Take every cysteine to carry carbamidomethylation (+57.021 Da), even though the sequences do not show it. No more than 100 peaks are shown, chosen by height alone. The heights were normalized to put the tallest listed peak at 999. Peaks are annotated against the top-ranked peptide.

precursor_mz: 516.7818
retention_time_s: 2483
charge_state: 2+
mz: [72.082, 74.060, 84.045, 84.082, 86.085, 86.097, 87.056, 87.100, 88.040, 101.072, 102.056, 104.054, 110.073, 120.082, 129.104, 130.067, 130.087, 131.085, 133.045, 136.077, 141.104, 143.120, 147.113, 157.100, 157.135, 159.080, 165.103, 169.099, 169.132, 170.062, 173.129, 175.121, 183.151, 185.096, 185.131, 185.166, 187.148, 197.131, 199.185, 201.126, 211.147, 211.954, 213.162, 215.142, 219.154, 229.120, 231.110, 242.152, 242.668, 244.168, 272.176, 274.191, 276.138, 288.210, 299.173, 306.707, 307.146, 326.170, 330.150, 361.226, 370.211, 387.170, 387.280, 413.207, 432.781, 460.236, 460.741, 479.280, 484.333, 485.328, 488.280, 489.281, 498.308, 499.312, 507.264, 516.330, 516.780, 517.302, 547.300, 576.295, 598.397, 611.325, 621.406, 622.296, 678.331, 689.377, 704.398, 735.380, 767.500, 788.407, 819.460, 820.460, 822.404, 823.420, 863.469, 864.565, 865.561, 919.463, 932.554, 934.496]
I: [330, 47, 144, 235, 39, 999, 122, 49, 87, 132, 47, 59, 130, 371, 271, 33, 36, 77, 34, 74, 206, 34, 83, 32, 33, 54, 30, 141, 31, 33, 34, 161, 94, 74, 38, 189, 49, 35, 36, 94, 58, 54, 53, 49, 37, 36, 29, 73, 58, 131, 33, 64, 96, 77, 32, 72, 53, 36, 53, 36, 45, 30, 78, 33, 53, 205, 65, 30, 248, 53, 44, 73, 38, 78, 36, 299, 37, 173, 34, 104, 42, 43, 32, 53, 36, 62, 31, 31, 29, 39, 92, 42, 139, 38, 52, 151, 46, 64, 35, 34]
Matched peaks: 84.08 K-17 immonium, 86.10 L/I immonium, 87.10 L/I immonium 13C, 88.04 D immonium, 129.10 y1-18, 130.09 y1-17, 133.05 C(cam) immonium, 147.11 y1, 183.15 a2, 211.15 b2, 307.15 y2, 413.21 int. PSLD, 460.24 y8(2+), 460.74 y8(2+) 13C, 507.26 y4, 516.78 precursor(2+), 622.30 y5, 735.38 y6, 822.40 y7, 919.46 y8
Best hit: LPSLDLSCK - confident
Modified residues: only the fixed ones
Monoisotopic mass: 1031.5321 Da
Share of listed intensity explained: 30%
Cleavages seen: 7 of 8
Species: Homo sapiens
Measured neutral mass: 1031.549 Da

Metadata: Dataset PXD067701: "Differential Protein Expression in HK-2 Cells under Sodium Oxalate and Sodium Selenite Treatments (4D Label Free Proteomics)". Species sampled: Homo sapiens. Proteins were cut into peptides with trypsin. The peptide ions were fragmented by HCD; the mass spectrometer was Q Exactive.